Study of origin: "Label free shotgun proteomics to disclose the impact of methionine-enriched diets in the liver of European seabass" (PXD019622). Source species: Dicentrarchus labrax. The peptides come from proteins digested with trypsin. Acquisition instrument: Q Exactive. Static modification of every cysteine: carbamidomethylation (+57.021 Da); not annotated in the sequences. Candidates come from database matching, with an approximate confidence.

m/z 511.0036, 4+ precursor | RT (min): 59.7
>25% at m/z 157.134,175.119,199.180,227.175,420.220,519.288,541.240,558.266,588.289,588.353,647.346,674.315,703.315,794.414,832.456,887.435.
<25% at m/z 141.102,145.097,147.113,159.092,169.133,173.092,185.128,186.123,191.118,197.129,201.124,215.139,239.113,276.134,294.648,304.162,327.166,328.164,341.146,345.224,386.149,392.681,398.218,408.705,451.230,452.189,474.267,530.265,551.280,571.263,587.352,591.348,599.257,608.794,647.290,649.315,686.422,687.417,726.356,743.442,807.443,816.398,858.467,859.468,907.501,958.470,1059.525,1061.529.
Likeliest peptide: KWENPAQQTAALDHFER (prob. 0.99)
Molecular formula: C90H133N27O28
Calculated mass: 2039.9813 Da
Precursor mass error: +1.9 ppm
Bonds covered: 12 of 16
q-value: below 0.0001
Order taken from the database: K1-N4
Identified fragments: immonium W (159.092) | y1 (175.119) | y4++ (294.648) | y2 (304.162) | b5++ (328.164) | int ENP (341.146) | y6++ (408.705) | y3 (451.230) | y9++ (530.265) | b4-NH3 (541.240) | b4 (558.266) | y4-NH3 (571.263) | y4 (588.289) | y11-H2O++ (649.315) | y5 (703.315) | b6 (726.356) | y6 (816.398) | y7 (887.435) | y8 (958.470) | y9 (1059.525)